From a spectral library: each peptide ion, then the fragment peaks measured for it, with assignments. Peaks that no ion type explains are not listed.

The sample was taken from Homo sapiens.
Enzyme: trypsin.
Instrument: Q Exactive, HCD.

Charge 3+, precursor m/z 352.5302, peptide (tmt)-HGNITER
158.092	15	y1-NH3
175.119	74	y1
184.118	100	b1++
203.102	13	int. TE-CO
212.628	5	b2++
230.170	61	intact tag
231.097	8	int. TE
269.650	28	b3++
286.150	4	y2-H2O
304.161	21	y2
339.234	16	a1
367.228	26	b1
387.198	4	y3-H2O
388.182	4	y3-NH3
405.208	71	y3
424.250	20	b2
510.298	20	a3
518.293	19	y4
538.293	38	b3
Estimated confidence: high, 99%

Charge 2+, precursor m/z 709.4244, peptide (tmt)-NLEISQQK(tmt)
230.170	100	intact tag
316.218	8	a1
344.213	37	b1
376.275	31	y1
429.301	15	a2
457.297	20	b2
504.334	17	y2
558.345	13	a3
586.339	73	b3
615.367	4	y3-NH3
632.393	9	y3
671.431	6	a4
699.423	23	b4
700.910	18	precursor-NH3++
719.424	28	y4
786.453	11	b5
832.508	17	y5
896.506	4	b6-H2O
914.513	14	b6
961.553	12	y6
1042.566	8	b7
1074.636	10	y7
Estimated confidence: high, 99%

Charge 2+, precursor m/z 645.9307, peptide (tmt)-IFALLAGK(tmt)
120.081	5	Imm-F
219.113	4	int. FA
230.170	100	intact tag
315.259	28	a1
332.197	6	int. FAL
343.254	40	b1
376.276	19	y1
433.297	49	y2
462.328	5	a2
490.323	33	b2
504.334	34	y3
533.365	7	a3
561.360	45	b3
617.418	26	y4
674.444	35	b4
730.502	14	y5
787.528	18	b5
801.541	15	y6
858.565	11	b6
948.607	24	y7
Estimated confidence: fairly high, 90%

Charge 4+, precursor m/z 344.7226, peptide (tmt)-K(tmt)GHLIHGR
158.092	7	y1-NH3
175.119	27	y1
185.103	20	y3++
195.088	13	int. GH
230.170	21	intact tag
232.140	30	y2
251.150	7	int. HL
294.218	6	b1++
322.729	26	b2++
352.173	11	y3-NH3
369.199	60	y3
391.258	100	b3++
447.800	11	b4++
482.283	17	y4
644.448	4	b2
Estimated confidence: high, 99%